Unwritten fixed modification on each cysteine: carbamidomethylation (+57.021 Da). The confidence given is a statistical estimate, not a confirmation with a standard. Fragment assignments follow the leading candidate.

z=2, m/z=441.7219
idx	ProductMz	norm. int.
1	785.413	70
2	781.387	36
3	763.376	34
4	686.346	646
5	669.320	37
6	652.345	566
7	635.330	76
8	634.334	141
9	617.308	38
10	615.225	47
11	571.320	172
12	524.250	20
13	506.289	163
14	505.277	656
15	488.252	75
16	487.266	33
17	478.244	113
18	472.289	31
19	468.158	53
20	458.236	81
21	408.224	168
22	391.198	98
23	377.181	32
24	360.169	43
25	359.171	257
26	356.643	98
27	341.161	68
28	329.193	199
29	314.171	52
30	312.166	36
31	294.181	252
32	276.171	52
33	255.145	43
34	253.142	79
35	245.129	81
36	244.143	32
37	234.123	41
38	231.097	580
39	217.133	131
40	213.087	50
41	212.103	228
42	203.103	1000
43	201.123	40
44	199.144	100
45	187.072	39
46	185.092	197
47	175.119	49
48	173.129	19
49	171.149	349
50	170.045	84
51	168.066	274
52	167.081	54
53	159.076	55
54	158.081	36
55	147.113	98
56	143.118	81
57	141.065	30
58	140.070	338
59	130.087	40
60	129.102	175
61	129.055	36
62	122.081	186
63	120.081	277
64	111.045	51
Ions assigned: a_2+ (203.103); y_4+ (505.277); b_2+ (231.097); y_5+ (652.345); F immonium (120.081); int FPN (359.171); y_2+ (294.181); int PN (212.103); y_1-H2O+ (129.102); y_3+ (408.224); int FP-CO (217.133); y_6++ (391.198); y_1+ (147.113); int FP (245.129); y_4++ (253.142); y_4-NH3+ (488.252); y_2-H2O+ (276.171); b_2-H2O+ (213.087); y_1-NH3+ (130.087); y_6+ (781.387); y_6-H2O+ (763.376); y_4-H2O+ (487.266)
Call: TEFPNFK (prob. 0.99)
Modifications: none
Molecular formula: C42H59N9O12
Mass error: +1.1 ppm
Share of listed intensity explained: 53%

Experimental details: The sample originates from Homo sapiens. Spectra were acquired by HCD fragmentation.